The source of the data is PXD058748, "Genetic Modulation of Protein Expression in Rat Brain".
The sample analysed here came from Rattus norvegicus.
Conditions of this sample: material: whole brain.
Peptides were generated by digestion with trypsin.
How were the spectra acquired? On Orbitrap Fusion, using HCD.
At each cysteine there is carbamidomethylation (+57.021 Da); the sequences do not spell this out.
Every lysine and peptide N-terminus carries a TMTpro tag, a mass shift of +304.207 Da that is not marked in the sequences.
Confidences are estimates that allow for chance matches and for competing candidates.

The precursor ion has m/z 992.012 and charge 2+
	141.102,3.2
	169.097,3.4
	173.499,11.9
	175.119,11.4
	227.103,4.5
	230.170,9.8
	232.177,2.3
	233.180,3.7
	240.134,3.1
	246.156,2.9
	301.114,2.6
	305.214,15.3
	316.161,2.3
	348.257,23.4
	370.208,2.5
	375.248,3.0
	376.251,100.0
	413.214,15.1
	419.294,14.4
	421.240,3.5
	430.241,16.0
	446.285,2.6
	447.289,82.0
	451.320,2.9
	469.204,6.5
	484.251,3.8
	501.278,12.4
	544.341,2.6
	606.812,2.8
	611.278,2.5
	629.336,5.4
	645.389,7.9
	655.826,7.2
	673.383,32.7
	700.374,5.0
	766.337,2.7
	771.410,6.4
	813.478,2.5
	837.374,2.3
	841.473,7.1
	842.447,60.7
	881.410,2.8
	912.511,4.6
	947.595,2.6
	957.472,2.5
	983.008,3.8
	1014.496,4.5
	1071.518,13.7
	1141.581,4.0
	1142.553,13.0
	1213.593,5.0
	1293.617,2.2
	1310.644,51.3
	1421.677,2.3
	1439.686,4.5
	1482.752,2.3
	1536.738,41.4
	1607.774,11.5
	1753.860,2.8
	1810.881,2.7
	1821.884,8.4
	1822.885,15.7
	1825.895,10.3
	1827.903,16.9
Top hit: AAPEPAAGGDAAAQAPSAR [confident, 99%]
Mods: only the fixed ones
Elemental formula: C77[13C]7H136N24[15N]2O29
Bonds covered: 17 of 18
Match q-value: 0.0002
From protein: Cardiolipin synthase (CMP-forming) (Crls1, Q5U2V5)
Residues: 75-93
Protein's organism: Rattus norvegicus
Stretches of unproven order: P16-S17
Peak annotations: y1 +R at 175.119 | y2 +A at 246.156 | y4 +PS at 430.241 | y5 +A at 501.278 | y6 +Q at 629.336 | y7 +A at 700.374 | y8 +A at 771.410 | y9 +A at 842.447 | y10 +D at 957.472 | y11 +G at 1014.496 | y12 +G at 1071.518 | y13 +A at 1142.553 | y14 +A at 1213.593 | y15 +P at 1310.644 | y15++ at 655.826 | y16 +E at 1439.686 | y17 +P at 1536.738 | y18 +A at 1607.774 | b1 +A at 376.251 | b2 +A at 447.289 | b3 +P at 544.341 | b4 +E at 673.383 | b6 +PA at 841.473 | b7 +A at 912.511 | b10 +GGD at 1141.581 | b14 at 1482.752 | y3-NH3 at 316.161 | y4-NH3 at 413.214 | y5-NH3 at 484.251 | y15-NH3 at 1293.617 | y16-H2O at 1421.677 | a1 at 348.257 | a2 at 419.294 | a4 at 645.389 | a6 at 813.478 | precursor-H2O++ at 983.008 | internal AP-CO at 141.102 | internal AP at 169.097 | internal PE at 227.103 | internal PAA at 240.134 | internal AGGD at 301.114 | internal PAAGGD at 469.204 | whole tag at 305.214